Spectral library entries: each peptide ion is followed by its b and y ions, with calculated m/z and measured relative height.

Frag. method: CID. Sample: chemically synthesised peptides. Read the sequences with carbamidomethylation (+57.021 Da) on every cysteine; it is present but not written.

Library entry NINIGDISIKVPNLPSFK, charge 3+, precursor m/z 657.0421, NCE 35
228.1343	14	b2
296.1787	1	y5 2+
342.1772	17	b3
381.2133	1	y3
401.7265	29	y7 2+
451.2607	7	y8 2+
455.2613	6	b4
478.2660	13	y4
512.2827	1	b5
534.8060	7	b10 2+
571.8502	13	y10 2+
584.3402	12	b11 2+
591.3501	7	y5
615.3663	2	y11 2+
627.3097	6	b6
632.8666	4	b12 2+
671.9083	1	y12 2+
689.8881	1	b13 2+
705.3930	5	y6
729.4218	9	y13 2+
740.3937	1	b7
746.4301	3	b14 2+
757.9325	2	y14 2+
794.9565	2	b15 2+
802.4457	100	y7
814.4745	40	y15 2+
827.4258	8	b8
838.4725	1	b16 2+
871.4960	47	y16 2+
901.5142	12	y8
912.0067	1	b17 2+
940.5098	4	b9
1068.6047	5	b10
1167.6732	9	b11

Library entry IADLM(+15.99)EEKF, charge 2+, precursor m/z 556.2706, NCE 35
166.0863	9	y1
185.1284	19	b2
294.1812	24	y2
300.1554	19	b3
406.6966	3	y6 2+
413.2395	6	b4
423.2238	11	y3
464.2101	11	y7 2+
473.7311	16	b8 2+
499.7286	3	y8 2+
560.2748	7	b5
689.3174	11	b6
699.3018	29	y5
812.3859	18	y6
818.3600	51	b7
927.4128	100	y7
946.4550	36	b8
998.4500	27	y8

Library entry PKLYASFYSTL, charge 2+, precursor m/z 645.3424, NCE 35
226.1550	15	b2
233.1496	23	y2
320.1816	13	y3
330.6894	5	b6 2+
339.2391	13	b3
483.2449	15	y4
485.7553	10	b8 2+
502.3024	44	b4
529.2713	13	b9 2+
573.3395	74	b5
579.7951	33	b10 2+
596.8160	8	y10 2+
630.3134	33	y5
660.3715	46	b6
717.3454	18	y6
788.3825	21	y7
807.4399	67	b7
951.4458	10	y8
970.5033	100	b8
1057.5353	72	b9
1064.5299	15	y9
1158.5830	18	b10

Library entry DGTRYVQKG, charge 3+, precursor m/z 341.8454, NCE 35
173.0557	9	b2
204.1343	4	y2
216.1343	11	y4 2+
274.1034	11	b3
297.6659	23	y5 2+
332.1928	100	y3
375.7165	12	y6 2+
426.2403	77	y7 2+
430.2045	4	b4
431.2613	18	y4
454.7511	82	y8 2+
593.2678	2	b5
594.3246	4	y5

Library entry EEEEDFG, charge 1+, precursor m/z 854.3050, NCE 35
259.0925	3	b2
338.1347	2	y3
388.1351	2	b3
467.1772	3	y4
517.1777	6	b4
596.2198	13	y5
632.2046	31	b5
725.2625	3	y6
779.2730	100	b6

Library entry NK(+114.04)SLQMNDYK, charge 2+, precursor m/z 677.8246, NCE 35
310.1761	27	y2
357.1881	37	b2
408.7053	4	b6 2+
425.2031	8	y3
444.2201	10	b3
465.7267	3	b7 2+
523.2402	4	b8 2+
539.2460	20	y4
557.3042	12	b4
604.7719	4	b9 2+
620.8032	67	y9 2+
670.2865	28	y5
685.3628	3	b5
798.3451	27	y6
816.4033	9	b6
911.4291	27	y7
930.4462	6	b7
998.4612	100	y8
1045.4731	31	b8
1208.5365	6	b9

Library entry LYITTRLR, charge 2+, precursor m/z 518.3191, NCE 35
175.1190	47	y1
273.1795	7	y4 2+
277.1547	100	b2
288.2030	23	y2
323.7034	14	y5 2+
380.2454	81	y6 2+
390.2387	12	b3
431.2633	2	b7 2+
444.3041	14	y3
461.7771	91	y7 2+
491.2864	12	b4
545.3518	21	y4
646.3995	67	y5
748.4352	46	b6
759.4835	63	y6
861.5193	74	b7
922.5469	7	y7

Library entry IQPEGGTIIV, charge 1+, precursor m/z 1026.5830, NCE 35
559.3450	2	y6
582.2882	2	b6
683.3359	10	b7
785.4404	100	y8
796.4199	75	b8
909.5040	75	b9
913.4989	3	y9

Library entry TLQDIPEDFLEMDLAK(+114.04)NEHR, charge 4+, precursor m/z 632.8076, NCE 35
215.1390	4	b2
312.1779	2	y2
343.1976	2	b3
399.2043	1	y5 2+
434.7228	1	y6 2+
441.2205	1	y3
458.2245	4	b4
490.5770	5	y11 3+
491.2649	4	y7 2+
539.5999	8	y12 3+
548.7783	8	y8 2+
555.2634	2	y4
571.3086	16	b5
577.9431	6	y13 3+
614.2986	33	y9 2+
653.3073	95	y15 3+
668.3614	1	b6
678.8199	55	y10 2+
691.0020	6	y16 3+
729.3443	3	y17 3+
735.3619	33	y11 2+
772.0305	100	y18 3+
797.4039	2	b7
808.8961	11	y12 2+
809.7252	6	y19 3+
866.4096	9	y13 2+
912.4309	6	b8
930.9309	2	y14 2+
979.4573	8	y15 2+
1035.9993	1	y16 2+
1059.4993	6	b9

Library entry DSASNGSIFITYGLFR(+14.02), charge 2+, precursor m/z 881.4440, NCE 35
336.2030	6	y2
361.1354	1	b4
449.2871	4	y3
506.3085	25	y4
532.1998	2	b6
619.2318	3	b7
669.3719	24	y5
701.3799	2	y12 2+
732.3159	11	b8
744.8959	9	y13 2+
770.4196	59	y6
780.4145	4	y14 2+
823.9305	2	y15 2+
992.4683	14	b10
1030.5720	100	y8
1093.5160	7	b11
1143.6561	23	y9
1230.6881	10	y10
1256.5793	5	b12
1287.7096	14	y11
1313.6008	3	b13
1401.7526	6	y12
1426.6849	5	b14
1488.7845	1	y13
1573.7533	3	b15

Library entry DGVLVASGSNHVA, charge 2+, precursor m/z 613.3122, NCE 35
189.1234	1	y2
272.1241	24	b3
326.1823	5	y3
385.2082	32	b4
421.2118	2	y9 2+
440.2252	10	y4
477.7538	16	y10 2+
484.2766	55	b5
519.2542	33	b11 2+
527.2573	18	y5
555.3137	53	b6
568.7884	68	b12 2+
584.2787	49	y6
642.3457	26	b7
671.3107	47	y7
699.3672	11	b8
742.3478	100	y8
786.3992	5	b9
841.4163	47	y9
900.4421	2	b10
954.5003	29	y10
1037.5011	10	b11

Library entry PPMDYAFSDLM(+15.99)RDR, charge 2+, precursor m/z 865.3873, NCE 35
441.1802	50	b4
645.3008	80	y10 2+
706.3665	50	y5
768.3345	20	y12 2+
778.3314	10	b13 2+
816.8609	30	y13 2+
821.3934	20	y6
822.3491	10	b7
1024.4081	100	b9
1289.5942	20	y10
1555.6555	50	b13

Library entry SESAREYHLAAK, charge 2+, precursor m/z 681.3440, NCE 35
218.1499	3	y2
289.1870	7	y3
402.2711	8	y4
480.7121	28	b8 2+
529.7907	2	y9 2+
531.2521	2	b5
537.2542	37	b9 2+
539.3300	4	y5
572.7727	100	b10 2+
608.2913	61	b11 2+
637.8280	6	y11 2+
660.2947	9	b6
702.3933	4	y6
823.3581	9	b7
831.4359	2	y7
960.4170	20	b8
1073.5011	21	b9
1144.5382	19	b10
1145.6062	8	y10
1215.5753	7	b11

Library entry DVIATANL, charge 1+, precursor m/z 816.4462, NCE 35
246.1448	4	y2
317.1819	2	y3
328.1867	8	b3
399.2238	25	b4
418.2296	29	y4
489.2667	51	y5
500.2715	45	b5
571.3086	100	b6
602.3508	43	y6
685.3515	88	b7
701.4192	2	y7